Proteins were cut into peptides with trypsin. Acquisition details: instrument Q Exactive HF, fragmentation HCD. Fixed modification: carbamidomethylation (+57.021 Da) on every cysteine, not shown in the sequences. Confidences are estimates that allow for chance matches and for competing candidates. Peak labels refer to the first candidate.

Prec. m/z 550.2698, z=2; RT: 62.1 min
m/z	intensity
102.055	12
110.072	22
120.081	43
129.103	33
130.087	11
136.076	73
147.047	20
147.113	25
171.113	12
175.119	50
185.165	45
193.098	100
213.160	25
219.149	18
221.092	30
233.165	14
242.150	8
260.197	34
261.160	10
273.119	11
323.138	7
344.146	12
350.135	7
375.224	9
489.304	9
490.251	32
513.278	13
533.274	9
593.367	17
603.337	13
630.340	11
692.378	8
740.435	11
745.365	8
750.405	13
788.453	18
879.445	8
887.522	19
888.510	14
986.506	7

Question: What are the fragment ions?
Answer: 147.113 y1 +K, 260.197 y2 +I, 375.224 y3 +D, 490.251 y4 +N(deam), 603.337 y5 +I, 750.405 y6 +F, 879.445 y7 +E, 221.092 b2 +GY, 350.135 b3 +E, 129.103 y1-H2O, 130.087 y1-NH3, 193.098 a2, 233.165 FI-CO internal, 261.160 FI internal, 344.146 IN(deam)D internal, 102.055 E immonium, 120.081 F immonium, 136.076 Y immonium

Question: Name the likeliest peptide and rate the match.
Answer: GYEFIN(deam)DIK - 99%

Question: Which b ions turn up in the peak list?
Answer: b2 and b3.

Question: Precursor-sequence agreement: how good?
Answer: Calculated m/z: 550.2689; error: +1.5 ppm.